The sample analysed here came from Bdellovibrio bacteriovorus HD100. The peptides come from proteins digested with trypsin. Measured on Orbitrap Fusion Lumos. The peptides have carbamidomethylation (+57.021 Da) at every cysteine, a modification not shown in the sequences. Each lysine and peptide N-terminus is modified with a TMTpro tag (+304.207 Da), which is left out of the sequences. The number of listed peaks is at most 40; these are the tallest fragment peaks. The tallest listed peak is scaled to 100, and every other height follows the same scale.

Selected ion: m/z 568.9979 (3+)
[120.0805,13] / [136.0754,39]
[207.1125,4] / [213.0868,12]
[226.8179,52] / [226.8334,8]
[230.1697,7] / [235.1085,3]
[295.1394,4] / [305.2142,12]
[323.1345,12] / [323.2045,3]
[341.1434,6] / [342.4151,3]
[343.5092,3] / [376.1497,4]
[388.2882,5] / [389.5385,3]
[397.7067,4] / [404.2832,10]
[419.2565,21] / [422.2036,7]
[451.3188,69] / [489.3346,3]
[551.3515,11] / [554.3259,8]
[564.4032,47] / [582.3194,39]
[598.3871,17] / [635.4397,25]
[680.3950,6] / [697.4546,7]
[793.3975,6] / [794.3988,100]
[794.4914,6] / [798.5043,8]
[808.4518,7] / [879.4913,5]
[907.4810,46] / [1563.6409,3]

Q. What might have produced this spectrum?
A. NYPDIYALK (99%)

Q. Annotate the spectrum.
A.
794.3988,b4
451.3188,y1
564.4032,y2
907.4810,b5
136.0754,imm(Y)
582.3194,b2
635.4397,y3
419.2565,b1
213.0868,internal PD
305.2142,cleaved tag
798.5043,y4
554.3259,a2
879.4913,a5
207.1125,internal YA-CO
376.1497,internal YPD
235.1085,internal YA

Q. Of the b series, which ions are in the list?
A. b1, b2, b4 and b5.